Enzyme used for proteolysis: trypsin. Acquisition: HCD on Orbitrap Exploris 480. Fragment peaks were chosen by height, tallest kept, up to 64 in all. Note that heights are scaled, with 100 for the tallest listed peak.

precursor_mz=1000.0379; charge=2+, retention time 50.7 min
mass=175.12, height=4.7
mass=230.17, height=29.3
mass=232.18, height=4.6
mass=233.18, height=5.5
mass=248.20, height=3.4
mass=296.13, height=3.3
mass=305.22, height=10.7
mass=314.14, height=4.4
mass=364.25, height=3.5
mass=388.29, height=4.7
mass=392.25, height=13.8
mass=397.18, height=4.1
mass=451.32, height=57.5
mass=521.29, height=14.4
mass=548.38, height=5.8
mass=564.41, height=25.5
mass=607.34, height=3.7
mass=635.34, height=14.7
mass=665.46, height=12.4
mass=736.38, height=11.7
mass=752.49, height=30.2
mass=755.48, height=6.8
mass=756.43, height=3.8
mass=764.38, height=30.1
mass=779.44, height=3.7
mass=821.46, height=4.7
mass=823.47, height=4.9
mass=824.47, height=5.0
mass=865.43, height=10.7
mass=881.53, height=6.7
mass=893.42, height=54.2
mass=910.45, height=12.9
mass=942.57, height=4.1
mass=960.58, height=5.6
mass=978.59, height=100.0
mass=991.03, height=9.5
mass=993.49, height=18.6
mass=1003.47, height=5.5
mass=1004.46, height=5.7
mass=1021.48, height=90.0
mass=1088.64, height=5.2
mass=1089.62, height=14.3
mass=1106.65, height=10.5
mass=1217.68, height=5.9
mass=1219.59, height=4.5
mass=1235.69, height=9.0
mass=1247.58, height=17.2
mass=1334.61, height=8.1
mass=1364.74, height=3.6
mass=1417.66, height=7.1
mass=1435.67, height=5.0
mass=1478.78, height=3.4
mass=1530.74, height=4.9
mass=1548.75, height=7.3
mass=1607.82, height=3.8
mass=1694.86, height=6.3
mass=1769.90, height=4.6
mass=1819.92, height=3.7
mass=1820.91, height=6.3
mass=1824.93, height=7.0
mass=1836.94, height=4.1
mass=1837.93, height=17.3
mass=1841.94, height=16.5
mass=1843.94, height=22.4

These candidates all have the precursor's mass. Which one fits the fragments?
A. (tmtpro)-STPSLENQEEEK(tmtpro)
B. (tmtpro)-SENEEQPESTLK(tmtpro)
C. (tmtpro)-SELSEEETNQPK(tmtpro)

Option B.

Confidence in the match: very strong
Labelled peaks: 296.13 int(PES-18); 305.22 intact tag; 314.14 int(PES); 364.25 a1; 392.25 b1; 451.32 y1; 521.29 b2; 564.41 y2; 607.34 a3; 635.34 b3; 665.46 y3; 736.38 a4; 752.49 y4; 764.38 b4; 865.43 a5; 881.53 y5; 893.42 b5; 960.58 y6-18; 978.59 y6; 991.03 precursor-18(2+); 993.49 a6; 1003.47 b6-18; 1004.46 b6-17; 1021.48 b6; 1088.64 y7-18; 1089.62 y7-17; 1106.65 y7; 1217.68 y8-18; 1219.59 a8; 1235.69 y8; 1247.58 b8; 1334.61 b9; 1364.74 y9; 1417.66 b10-18; 1435.67 b10; 1478.78 y10; 1530.74 b11-18; 1548.75 b11; 1607.82 y11